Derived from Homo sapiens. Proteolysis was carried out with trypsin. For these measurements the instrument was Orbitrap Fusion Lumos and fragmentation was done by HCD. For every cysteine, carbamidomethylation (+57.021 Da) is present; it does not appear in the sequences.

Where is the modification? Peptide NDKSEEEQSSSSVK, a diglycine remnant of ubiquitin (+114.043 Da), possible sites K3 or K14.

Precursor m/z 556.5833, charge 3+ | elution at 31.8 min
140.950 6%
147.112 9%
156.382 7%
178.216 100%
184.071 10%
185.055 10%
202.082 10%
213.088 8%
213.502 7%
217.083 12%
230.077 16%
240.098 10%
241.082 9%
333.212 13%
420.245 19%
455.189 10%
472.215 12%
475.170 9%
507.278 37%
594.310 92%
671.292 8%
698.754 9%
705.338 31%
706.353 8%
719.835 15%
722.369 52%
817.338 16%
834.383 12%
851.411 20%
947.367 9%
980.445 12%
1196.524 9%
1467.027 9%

The site that agrees with y5 at 507.278, y6 at 594.310 and y7 at 722.369 is K3 and not K14. Site = K3; peptide = NDK(gg)SEEEQSSSSVK.

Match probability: 99%
Peak labels: y6 594.310, y7 722.369, y5 507.278, y7-17 705.338, y8 851.411, y4 420.245, b2 230.077, b6 817.338, y12(2+) 719.835, y3 333.212, y8-17 834.383, y9 980.445, b3 472.215, int. SE 217.083, b3-17 455.189, a2 202.082, int. SEEE 475.170, y1 147.112, y11 1196.524